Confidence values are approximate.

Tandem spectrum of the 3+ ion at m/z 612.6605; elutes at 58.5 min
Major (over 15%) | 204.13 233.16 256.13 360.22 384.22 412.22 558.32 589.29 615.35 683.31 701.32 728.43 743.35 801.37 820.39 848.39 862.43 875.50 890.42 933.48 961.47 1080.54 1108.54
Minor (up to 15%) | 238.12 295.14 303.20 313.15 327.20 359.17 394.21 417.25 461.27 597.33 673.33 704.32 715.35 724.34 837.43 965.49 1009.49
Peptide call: SDRPTGSFLFLGPTGVGK
Certainty: 99%
Molecular formula: C83H130N22O25; Calculated monoisotopic mass: 1834.9577 Da; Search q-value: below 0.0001; From protein: ATP-dependent Clp protease subunit, heat shock protein 100 (HSP100) (LMXM_08_29_1270, E9ALU6); Taxon: Leishmania mexicana; Order not shown by the fragments: S1-R3, P4-S7, G17-K18
Assignments:
| m/z | ion |
|---|---|
| 204.13 | y2+ |
| 303.20 | y3+ |
| 360.22 | y4+ |
| 461.27 | y5+ |
| 558.32 | y6+ |
| 615.35 | y7+ |
| 728.43 | y8+ |
| 875.50 | y9+ |
| 359.17 | b3+ |
| 701.32 | b7+ |
| 848.39 | b8+ |
| 961.47 | b9+ |
| 1108.54 | b10+ |
| 597.33 | y7-H2O+ |
| 683.31 | b7-H2O+ |
| 673.33 | a7+ |
| 820.39 | a8+ |
| 933.48 | a9+ |
| 1080.54 | a10+ |
| 238.12 | internal PTG-H2O |
| 256.13 | internal PTG |
| 313.15 | internal GPTG |
| 412.22 | internal PTGVG |
Looks chimeric with: RPC(cam)LSEFFPDGDELR (3+), giving y3+ 417.25, y5+ 589.29, y6+ 704.32, b6+ 743.35, y7+ 801.37, b7+ 890.42

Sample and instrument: Organism(s): Leishmania mexicana MHOM/GT/2001/U1103. Peptides were generated by digestion with trypsin. Note that the data were acquired on Q Exactive with HCD fragmentation.